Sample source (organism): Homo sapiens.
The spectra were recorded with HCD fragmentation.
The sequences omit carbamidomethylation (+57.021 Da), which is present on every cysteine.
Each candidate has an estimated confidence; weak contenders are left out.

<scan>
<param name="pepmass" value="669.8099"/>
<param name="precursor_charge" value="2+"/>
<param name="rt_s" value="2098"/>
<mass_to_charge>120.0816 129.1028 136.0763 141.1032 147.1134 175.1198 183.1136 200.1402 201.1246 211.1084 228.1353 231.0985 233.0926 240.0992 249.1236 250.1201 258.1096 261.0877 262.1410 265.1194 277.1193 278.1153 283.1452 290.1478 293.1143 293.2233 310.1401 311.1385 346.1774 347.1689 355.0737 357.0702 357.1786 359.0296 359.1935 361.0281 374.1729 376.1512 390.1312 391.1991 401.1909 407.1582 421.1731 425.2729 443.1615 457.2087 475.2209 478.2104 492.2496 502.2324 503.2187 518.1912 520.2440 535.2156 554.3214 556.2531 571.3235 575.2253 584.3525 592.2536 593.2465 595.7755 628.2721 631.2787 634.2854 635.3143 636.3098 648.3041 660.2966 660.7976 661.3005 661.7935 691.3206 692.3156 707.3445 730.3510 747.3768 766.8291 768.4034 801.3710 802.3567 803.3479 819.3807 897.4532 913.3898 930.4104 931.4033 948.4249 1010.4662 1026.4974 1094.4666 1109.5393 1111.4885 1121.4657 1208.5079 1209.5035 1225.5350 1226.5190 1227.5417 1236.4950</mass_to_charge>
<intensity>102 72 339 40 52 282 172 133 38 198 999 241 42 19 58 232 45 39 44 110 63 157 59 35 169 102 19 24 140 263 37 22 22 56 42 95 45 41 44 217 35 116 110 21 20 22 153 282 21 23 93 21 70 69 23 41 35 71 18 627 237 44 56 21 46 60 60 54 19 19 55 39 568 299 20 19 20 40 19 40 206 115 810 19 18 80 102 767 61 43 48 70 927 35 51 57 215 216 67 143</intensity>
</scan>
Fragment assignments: 175.1198 y1 | 290.1478 y2 | 347.1689 y3 | 478.2104 y4 | 592.2536 y5 | 691.3206 y6 | 819.3807 y7 | 948.4249 y8 | 1111.4885 y9 | 556.2531 y9^2 | 1225.5350 y10 | 228.1353 b2 | 391.1991 b3 | 520.2440 b4 | 648.3041 b5 | 747.3768 b6 | 575.2253 y5-NH3 | 801.3710 y7-H2O | 802.3567 y7-NH3 | 401.1909 y7-H2O^2 | 930.4104 y8-H2O | 931.4033 y8-NH3 | 1094.4666 y9-NH3 | 1208.5079 y10-NH3 | 211.1084 b2-NH3 | 374.1729 b3-NH3 | 502.2324 b4-H2O | 503.2187 b4-NH3 | 631.2787 b5-NH3 | 730.3510 b6-NH3 | 200.1402 a2 | 492.2496 a4 | 661.3005 parent-NH3^2 | 240.0992 internal EQ-H2O | 250.1201 internal NY-CO | 258.1096 internal EQ | 265.1194 internal YE-CO | 278.1153 internal NY | 293.1143 internal YE | 357.1786 internal EQV | 407.1582 internal NYE | 421.1731 internal YEQ | 535.2156 internal NYEQ | 136.0763 Y immonium | 1209.5035 y10-NH3 iso1
Peptide: INYEQVNMGDR
Match confidence: 99%
Calculated mass: 1337.6034 Da | Share of listed intensity explained: 71% | Cleavages seen: 10 of 10 | Protein's organism: Homo sapiens | Neutral mass: 1337.605 Da